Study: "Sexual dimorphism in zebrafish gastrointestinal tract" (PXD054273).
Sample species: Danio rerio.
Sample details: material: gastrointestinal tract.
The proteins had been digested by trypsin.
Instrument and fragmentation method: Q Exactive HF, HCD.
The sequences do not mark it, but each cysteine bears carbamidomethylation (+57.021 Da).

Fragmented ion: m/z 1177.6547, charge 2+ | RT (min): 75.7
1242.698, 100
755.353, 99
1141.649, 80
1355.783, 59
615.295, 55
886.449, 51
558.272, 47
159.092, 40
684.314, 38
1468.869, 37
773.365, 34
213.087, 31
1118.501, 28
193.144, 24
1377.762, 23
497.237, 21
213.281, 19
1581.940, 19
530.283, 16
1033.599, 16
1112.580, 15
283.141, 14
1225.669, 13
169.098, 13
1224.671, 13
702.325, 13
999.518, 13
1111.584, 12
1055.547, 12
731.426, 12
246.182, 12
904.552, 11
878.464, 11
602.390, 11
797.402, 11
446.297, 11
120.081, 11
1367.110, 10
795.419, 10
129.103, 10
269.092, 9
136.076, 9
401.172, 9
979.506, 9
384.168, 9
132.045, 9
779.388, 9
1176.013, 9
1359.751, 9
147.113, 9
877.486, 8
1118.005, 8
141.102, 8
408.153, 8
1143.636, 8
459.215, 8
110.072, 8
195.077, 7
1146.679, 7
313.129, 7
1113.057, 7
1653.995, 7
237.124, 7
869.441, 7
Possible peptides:
* [-17.0265]-QFLWGSALLITPALEEGVTVVK	0.99
Mods: cyclisation to pyroglutamate on the N-terminus
Chemical formula: C112H176N24O31
Theoretical neutral mass: 2353.2933 Da
Mass error: +0.6 ppm
Bonds covered: 13 of 21
Protein: Sucrase-isomaltase, intestinal (si, A0AC58HWA7)
Location: 1610-1631
Organism: Danio rerio
Neutral mass: 2353.295 Da
Order taken from the database: Q1-W4, P12-E15, G17-V18, T19-V20
Ions assigned:
1242.698, 100 y12
755.353, 99 b7-H2O
1141.649, 80 y11
1355.783, 59 y13
615.295, 55 b5
886.449, 51 b8
558.272, 47 b4
159.092, 40 imm. W
684.314, 38 b6-H2O
1468.869, 37 y14
773.365, 34 b7
213.087, 31 ?
1118.501, 28 ?
193.144, 24 ?
1377.762, 23 ?
497.237, 21 ?
213.281, 19 ?
1581.940, 19 y15
530.283, 16 ?
1033.599, 16 ?
1112.580, 15 ?
283.141, 14 ?
1225.669, 13 y12-NH3
169.098, 13 internal-PA
1224.671, 13 ?
702.325, 13 b6
999.518, 13 ?
1111.584, 12 ?
1055.547, 12 ?
731.426, 12 y7
246.182, 12 y2
904.552, 11 ?
878.464, 11 ?
602.390, 11 y6
797.402, 11 ?
446.297, 11 y4
120.081, 11 imm. F
1367.110, 10 ?
795.419, 10 ?
129.103, 10 y1-H2O
269.092, 9 ?
136.076, 9 ?
401.172, 9 ?
979.506, 9 ?
384.168, 9 ?
132.045, 9 ?
779.388, 9 ?
1176.013, 9 ?
1359.751, 9 ?
147.113, 9 y1
877.486, 8 ?
1118.005, 8 ?
141.102, 8 internal-PA-CO
408.153, 8 ?
1143.636, 8 ?
459.215, 8 ?
110.072, 8 ?
195.077, 7 ?
1146.679, 7 ?
313.129, 7 ?
1113.057, 7 ?
1653.995, 7 ?
237.124, 7 ?
869.441, 7 ?